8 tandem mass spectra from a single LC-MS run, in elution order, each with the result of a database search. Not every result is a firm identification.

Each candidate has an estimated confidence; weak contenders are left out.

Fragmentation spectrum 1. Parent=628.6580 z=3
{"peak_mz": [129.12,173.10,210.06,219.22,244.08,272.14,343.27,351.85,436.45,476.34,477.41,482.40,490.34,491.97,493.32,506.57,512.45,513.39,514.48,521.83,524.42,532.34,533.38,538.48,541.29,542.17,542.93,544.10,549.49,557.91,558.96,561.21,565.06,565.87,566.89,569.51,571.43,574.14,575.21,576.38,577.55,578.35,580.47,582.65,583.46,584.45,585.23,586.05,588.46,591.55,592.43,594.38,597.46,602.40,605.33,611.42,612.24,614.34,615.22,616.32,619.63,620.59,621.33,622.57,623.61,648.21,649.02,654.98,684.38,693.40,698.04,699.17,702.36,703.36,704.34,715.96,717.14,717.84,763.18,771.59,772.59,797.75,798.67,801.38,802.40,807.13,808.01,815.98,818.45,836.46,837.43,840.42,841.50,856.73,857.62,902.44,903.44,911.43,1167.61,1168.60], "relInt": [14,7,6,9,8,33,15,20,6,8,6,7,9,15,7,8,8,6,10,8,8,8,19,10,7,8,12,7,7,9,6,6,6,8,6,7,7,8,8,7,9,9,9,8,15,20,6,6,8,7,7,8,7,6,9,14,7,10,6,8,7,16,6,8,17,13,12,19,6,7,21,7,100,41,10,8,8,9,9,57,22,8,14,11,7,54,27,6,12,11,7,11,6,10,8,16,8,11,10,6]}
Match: GDVAFVKHQTVPQ[Deamidated]NTGGK
Estimated confidence: tentative
Other possibilities: GDVAFVKHQTVPQN[Deamidated]TGGK (doubtful)
Assigned peaks under the best match:
129.12	y1-H2O
173.10	b2
272.14	b3
343.27	b4
351.85	y7²⁺
476.34	y5
490.34	b5
491.97	b9²⁺
533.38	b10-H2O²⁺
538.48	y15³⁺
584.45	y11²⁺
605.33	y6
648.21	y12²⁺
684.38	y7-H2O
698.04	y13²⁺
702.36	y7
703.36	y7 13C
771.59	y14²⁺
801.38	y8
802.40	y8 13C
807.13	y15²⁺
836.46	b8-H2O
856.73	y16²⁺
902.44	y9
903.44	y9 13C
1167.61	y11
1168.60	y11 13C

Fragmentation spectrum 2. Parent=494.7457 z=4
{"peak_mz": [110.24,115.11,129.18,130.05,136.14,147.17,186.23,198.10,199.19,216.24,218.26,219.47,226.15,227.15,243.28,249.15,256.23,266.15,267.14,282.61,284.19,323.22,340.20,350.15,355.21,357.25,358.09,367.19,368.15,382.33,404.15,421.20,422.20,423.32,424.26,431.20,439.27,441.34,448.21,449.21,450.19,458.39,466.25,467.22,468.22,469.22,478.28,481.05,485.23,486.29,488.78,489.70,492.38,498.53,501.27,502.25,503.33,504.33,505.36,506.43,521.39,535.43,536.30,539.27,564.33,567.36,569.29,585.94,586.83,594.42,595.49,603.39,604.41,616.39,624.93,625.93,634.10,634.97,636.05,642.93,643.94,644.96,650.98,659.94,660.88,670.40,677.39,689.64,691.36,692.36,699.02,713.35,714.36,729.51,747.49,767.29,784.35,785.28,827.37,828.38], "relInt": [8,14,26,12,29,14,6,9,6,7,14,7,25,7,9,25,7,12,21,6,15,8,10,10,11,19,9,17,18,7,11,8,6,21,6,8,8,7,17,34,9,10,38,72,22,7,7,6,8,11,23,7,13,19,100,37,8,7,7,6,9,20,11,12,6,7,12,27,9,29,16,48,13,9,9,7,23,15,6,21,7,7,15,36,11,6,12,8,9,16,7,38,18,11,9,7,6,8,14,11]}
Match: HQ[Deamidated]TVPQNTGGKNPDPWAK
Estimated confidence: leaning
Other possibilities: HQTVPQ[Deamidated]NTGGKNPDPWAK (doubtful)
Assigned peaks under the best match:
147.17	y1
218.26	y2
267.14	b2
282.61	b5²⁺
340.20	a3
350.15	b3-H2O
368.15	b3
404.15	y3
439.27	a4
449.21	b4-H2O
467.22	b4
468.22	b4 13C
478.28	y8²⁺
501.27	y4
502.25	y4 13C
535.43	y10²⁺
564.33	b5
585.94	y11²⁺
616.39	y5
642.93	y12²⁺
692.36	b6
713.35	y6
714.36	y6 13C
827.37	y7

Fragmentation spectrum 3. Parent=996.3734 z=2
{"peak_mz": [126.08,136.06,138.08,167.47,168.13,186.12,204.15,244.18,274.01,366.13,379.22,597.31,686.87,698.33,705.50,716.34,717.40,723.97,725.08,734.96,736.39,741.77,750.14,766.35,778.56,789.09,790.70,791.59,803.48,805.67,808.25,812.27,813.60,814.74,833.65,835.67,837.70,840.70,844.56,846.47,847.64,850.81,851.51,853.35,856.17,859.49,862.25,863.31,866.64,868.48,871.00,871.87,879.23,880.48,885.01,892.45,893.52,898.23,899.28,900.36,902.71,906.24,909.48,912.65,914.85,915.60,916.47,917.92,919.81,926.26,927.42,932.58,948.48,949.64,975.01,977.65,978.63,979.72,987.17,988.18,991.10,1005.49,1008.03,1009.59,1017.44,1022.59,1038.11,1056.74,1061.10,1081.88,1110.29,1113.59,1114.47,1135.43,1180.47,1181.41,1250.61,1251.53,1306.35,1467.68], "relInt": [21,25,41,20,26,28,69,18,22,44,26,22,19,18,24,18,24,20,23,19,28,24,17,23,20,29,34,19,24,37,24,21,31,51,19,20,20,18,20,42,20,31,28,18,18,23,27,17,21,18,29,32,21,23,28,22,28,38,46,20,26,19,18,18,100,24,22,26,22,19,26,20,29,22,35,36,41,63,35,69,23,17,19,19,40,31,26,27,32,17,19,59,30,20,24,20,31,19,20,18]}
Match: YSDASDCHGEDSQAFCEK
Estimated confidence: confident
PTMs: none
Calculated monoisotopic mass: 1990.7309 Da
Mass error: +0.7 ppm
Assigned peaks:
366.13	b3
379.22	y3
597.31	y5
734.96	y13²⁺
778.56	y14²⁺
812.27	y7
851.51	a8
879.23	b8
909.48	y8-H2O
914.85	y17²⁺
927.42	y8
987.17	precursor-H2O²⁺
1113.59	y10
1114.47	y10 13C
1180.47	b11
1181.41	b11 13C
1250.61	y11
1251.53	y11 13C

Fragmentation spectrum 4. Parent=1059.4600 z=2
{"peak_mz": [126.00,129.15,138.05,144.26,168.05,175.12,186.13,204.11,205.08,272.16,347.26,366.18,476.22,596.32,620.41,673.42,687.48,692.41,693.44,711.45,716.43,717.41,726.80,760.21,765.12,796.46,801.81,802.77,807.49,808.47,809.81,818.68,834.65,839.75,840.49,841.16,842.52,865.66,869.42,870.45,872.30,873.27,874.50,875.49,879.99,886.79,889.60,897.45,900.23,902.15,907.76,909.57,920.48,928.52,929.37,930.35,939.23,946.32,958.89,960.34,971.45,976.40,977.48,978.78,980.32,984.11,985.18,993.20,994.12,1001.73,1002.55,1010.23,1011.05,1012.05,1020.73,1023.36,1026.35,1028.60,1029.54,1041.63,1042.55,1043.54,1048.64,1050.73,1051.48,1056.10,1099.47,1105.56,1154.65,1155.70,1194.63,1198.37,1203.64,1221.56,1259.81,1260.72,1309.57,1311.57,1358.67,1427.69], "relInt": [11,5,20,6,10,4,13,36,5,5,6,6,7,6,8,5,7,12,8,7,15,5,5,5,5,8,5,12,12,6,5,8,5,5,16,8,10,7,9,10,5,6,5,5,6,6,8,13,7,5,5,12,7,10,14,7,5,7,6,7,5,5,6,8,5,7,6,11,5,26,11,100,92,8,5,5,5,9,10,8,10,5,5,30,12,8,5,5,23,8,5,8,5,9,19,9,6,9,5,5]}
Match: ANDESNEHSDVIDSQ[Deamidated]ELSK
Estimated confidence: fairly confident
PTMs: deamidation on Q15
Calculated monoisotopic mass: 2116.9033 Da
Mass error: +1.0 ppm
Assigned peaks:
129.15	y1-H2O
168.05	b2-H2O
186.13	b2
347.26	y3
476.22	y4
692.41	y6
760.21	b7
807.49	y7
808.47	y7 13C
869.42	a8
897.45	b8
909.57	y16²⁺
920.48	y8
1050.73	precursor-H2O²⁺
1099.47	b10
1203.64	y11-H2O
1221.56	y11
1311.57	b12
1358.67	y12

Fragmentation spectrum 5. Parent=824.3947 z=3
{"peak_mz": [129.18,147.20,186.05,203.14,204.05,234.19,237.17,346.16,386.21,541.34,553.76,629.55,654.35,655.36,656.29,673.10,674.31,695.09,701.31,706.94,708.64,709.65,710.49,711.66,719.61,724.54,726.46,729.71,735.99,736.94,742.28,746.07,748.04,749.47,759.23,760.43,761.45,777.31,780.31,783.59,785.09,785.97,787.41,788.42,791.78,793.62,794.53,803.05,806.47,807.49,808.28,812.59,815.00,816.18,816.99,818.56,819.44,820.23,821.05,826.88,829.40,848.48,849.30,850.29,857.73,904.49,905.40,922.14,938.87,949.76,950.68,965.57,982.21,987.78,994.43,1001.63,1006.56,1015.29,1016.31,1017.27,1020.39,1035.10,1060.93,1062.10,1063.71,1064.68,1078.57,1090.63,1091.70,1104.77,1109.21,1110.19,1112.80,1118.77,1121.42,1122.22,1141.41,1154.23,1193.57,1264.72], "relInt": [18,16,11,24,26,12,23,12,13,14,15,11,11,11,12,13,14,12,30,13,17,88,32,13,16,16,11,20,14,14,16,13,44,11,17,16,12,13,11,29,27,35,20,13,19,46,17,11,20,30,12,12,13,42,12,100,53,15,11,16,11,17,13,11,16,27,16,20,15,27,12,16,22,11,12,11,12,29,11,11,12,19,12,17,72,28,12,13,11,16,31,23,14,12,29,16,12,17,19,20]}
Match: no reliable match

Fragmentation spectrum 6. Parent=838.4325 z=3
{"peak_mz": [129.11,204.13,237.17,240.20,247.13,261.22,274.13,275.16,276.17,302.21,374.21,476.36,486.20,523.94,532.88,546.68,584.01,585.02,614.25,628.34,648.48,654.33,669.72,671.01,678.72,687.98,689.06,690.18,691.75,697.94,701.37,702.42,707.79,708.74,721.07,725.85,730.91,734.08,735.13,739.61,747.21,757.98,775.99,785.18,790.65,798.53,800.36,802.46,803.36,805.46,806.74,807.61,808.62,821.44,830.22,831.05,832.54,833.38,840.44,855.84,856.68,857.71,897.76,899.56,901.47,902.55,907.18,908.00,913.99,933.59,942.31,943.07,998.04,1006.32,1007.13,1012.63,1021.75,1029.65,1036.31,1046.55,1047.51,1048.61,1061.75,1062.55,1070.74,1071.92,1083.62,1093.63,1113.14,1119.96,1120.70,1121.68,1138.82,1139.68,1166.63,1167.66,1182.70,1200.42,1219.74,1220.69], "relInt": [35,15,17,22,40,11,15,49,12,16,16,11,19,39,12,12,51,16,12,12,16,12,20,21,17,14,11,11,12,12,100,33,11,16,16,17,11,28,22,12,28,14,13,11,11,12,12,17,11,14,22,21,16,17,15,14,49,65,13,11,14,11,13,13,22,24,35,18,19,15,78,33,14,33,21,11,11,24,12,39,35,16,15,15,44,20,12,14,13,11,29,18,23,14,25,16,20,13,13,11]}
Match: no reliable match

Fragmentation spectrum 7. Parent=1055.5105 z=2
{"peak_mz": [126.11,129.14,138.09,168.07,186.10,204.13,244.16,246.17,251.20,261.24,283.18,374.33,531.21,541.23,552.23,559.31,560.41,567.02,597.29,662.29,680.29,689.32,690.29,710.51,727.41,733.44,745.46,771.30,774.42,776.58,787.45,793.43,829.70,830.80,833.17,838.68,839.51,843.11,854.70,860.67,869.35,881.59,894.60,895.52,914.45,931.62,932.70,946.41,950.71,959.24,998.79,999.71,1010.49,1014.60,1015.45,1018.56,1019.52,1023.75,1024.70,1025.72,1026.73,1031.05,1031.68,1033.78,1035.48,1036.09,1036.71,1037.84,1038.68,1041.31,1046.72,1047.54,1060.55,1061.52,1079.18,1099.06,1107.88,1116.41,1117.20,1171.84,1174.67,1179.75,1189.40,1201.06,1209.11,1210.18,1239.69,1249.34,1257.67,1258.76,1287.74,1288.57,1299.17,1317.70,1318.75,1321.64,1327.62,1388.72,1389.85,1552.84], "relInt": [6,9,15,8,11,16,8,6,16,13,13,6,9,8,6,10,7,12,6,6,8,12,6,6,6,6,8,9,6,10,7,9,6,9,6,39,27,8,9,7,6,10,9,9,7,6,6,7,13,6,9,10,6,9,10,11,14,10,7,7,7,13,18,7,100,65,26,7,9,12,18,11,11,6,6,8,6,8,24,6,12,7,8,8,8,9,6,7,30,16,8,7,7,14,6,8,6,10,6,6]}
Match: TEGDGVYTLNNEKQ[Deamidated]WINK
Estimated confidence: fairly confident
PTMs: deamidation on Q14
Calculated monoisotopic mass: 2109.0015 Da
Mass error: +2.4 ppm
Assigned peaks:
129.14	y1-H2O
244.16	y2-NH3
261.24	y2
374.33	y3
531.21	a6
541.23	b6-H2O
559.31	b6
689.32	y5
690.29	y5 13C
776.58	y12²⁺
854.70	y14²⁺
946.41	y7
1046.72	precursor-H2O²⁺
1060.55	y8
1061.52	y8 13C
1174.67	y9
1287.74	y10
1288.57	y10 13C
1388.72	y11
1389.85	y11 13C

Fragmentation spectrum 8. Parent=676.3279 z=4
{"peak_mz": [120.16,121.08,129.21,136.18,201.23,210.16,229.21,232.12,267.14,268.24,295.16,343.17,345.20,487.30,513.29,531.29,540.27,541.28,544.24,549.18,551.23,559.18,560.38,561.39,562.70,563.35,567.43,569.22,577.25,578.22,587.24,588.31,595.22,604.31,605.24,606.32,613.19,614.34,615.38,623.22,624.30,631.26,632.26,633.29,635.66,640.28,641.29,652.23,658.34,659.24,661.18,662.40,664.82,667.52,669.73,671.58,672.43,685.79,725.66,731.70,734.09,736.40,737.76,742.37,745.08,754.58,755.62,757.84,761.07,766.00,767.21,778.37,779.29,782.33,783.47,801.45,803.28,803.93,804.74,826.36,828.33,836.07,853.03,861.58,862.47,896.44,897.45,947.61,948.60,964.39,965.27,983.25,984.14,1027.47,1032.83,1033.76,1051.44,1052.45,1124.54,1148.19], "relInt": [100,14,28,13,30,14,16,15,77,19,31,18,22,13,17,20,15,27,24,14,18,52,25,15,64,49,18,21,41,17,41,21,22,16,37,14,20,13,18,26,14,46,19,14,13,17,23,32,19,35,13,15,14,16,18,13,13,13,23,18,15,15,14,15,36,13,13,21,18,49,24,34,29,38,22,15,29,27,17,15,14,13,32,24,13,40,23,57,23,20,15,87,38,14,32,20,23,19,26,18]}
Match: FFLCQVAGDAKDKDISWFSPNGEK
Estimated confidence: confident
PTMs: none
Calculated monoisotopic mass: 2701.2846 Da
Mass error: -0.8 ppm
Assigned peaks:
120.16	F immonium
267.14	a2
295.16	b2
544.24	y5
613.19	y16³⁺ or y6-H2O
631.26	y6
632.26	y6 13C
766.00	y21³⁺
778.37	y7
826.36	b15²⁺ or y14²⁺
947.61	y17²⁺
964.39	y8
965.27	y8 13C
983.25	y18²⁺
1032.83	y19²⁺
1051.44	y9
1148.19	y21²⁺

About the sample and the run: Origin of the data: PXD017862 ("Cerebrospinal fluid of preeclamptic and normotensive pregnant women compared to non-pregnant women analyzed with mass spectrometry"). In terms of species, the sample is from Homo sapiens. Conditions of this sample: material: cerebrospinal fluid. Protease for the digest: trypsin. Precursors were fragmented using HCD; instrument: Orbitrap Fusion Lumos. Fragments were measured at unit resolution, so match them within 0.5 m/z.